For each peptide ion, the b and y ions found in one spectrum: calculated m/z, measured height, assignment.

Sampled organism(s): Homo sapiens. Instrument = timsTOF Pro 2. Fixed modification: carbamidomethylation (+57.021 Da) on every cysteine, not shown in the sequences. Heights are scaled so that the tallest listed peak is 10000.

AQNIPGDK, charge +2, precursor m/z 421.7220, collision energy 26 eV
picco 314.146: 1050 <b(3)>
picco 319.161: 3865 <y(3)>
picco 416.214: 10000 <y(4)>
picco 529.298: 1722 <y(5)>
picco 643.341: 420 <y(6)>
picco 771.400: 504 <y(7)>

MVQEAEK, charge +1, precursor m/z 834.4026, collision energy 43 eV
picco 347.193: 10000 <y(3)>
picco 359.175: 8823 <b(3)>
picco 476.235: 9805 <y(4)>
picco 488.217: 9609 <b(4)>
picco 559.254: 4509 <b(5)>
picco 604.294: 7646 <y(5)>
picco 688.297: 7061 <b(6)>
picco 703.362: 2549 <y(6)>

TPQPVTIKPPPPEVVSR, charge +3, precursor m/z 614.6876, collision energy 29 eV
picco 262.151: 4465 <y(2)>
picco 327.166: 3928 <b(3)>
picco 343.695: 5181 <y(6) 2+>
picco 361.219: 2322 <y(3)>
picco 392.222: 5981 <y(7) 2+>
picco 424.219: 2233 <b(4)>
picco 440.748: 6694 <y(8) 2+>
picco 460.288: 982 <y(4)>
picco 481.787: 3840 <b(9) 2+>
picco 489.274: 9912 <y(9) 2+>
picco 523.287: 2856 <b(5)>
picco 530.313: 5444 <b(10) 2+>
picco 553.322: 5444 <y(10) 2+>
picco 578.840: 3303 <b(11) 2+>
picco 589.330: 2856 <y(5)>
picco 609.864: 4465 <y(11) 2+>
picco 624.335: 1161 <b(6)>
picco 660.388: 2590 <y(12) 2+>
picco 686.383: 7856 <y(6)>
picco 709.922: 3660 <y(13) 2+>
picco 737.419: 3303 <b(7)>
picco 741.422: 3035 <b(14) 2+>
picco 758.448: 10000 <y(14) 2+>
picco 783.436: 5713 <y(7)>
picco 822.478: 893 <y(15) 2+>
picco 865.514: 3125 <b(8)>
picco 880.489: 6069 <y(8)>
picco 962.567: 2590 <b(9)>
picco 977.541: 3303 <y(9)>
picco 1105.636: 893 <y(10)>

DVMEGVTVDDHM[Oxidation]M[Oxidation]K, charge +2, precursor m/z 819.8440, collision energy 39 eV
picco 578.242: 10000 <y(4)>
picco 732.323: 10000 <b(7)>
picco 808.296: 9761 <y(6)>
picco 831.392: 6431 <b(8)>
picco 1008.412: 8096 <y(8)>
picco 1198.505: 7144 <b(11)>

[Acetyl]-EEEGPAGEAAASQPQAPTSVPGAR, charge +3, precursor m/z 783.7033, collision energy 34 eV
picco 392.719: 3628 <y(8) 2+>
picco 400.230: 7158 <y(4)>
picco 428.238: 1765 <y(9) 2+>
picco 499.299: 2009 <y(5)>
picco 540.793: 10000 <y(11) 2+>
picco 586.331: 3872 <y(6)>
picco 604.823: 1471 <y(12) 2+>
picco 648.339: 2451 <y(13) 2+>
picco 683.857: 2108 <y(14) 2+>
picco 687.378: 3137 <y(7)>
picco 754.894: 1765 <y(16) 2+>
picco 784.431: 6963 <y(8)>
picco 819.416: 1471 <y(17) 2+>
picco 855.468: 2500 <y(9)>
picco 931.971: 4412 <y(20) 2+>
picco 983.527: 1372 <y(10)>
picco 1054.432: 1912 <b(11)>
picco 1080.580: 2646 <y(11)>
picco 1208.638: 588 <y(12)>
picco 1437.745: 1078 <y(15)>

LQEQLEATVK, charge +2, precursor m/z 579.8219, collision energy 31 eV
picco 242.150: 6172 <b(2)>
picco 246.181: 4939 <y(2)>
picco 347.229: 5679 <y(3)>
picco 371.193: 7285 <b(3)>
picco 418.266: 3086 <y(4)>
picco 499.251: 5801 <b(4)>
picco 547.309: 5679 <y(5)>
picco 660.393: 4939 <y(6)>
picco 788.451: 3828 <y(7)>
picco 812.415: 2964 <b(7)>
picco 917.494: 10000 <y(8)>
picco 1012.531: 1357 <b(9)>
picco 1045.552: 2715 <y(9)>

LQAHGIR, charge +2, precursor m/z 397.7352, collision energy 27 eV
picco 242.150: 1674 <b(2)>
picco 288.203: 211 <y(2)>
picco 313.187: 1423 <b(3)>
picco 345.224: 3518 <y(3)>
picco 482.283: 5942 <y(4)>
picco 507.267: 1000 <b(5)>
picco 553.320: 10000 <y(5)>
picco 681.379: 5464 <y(6)>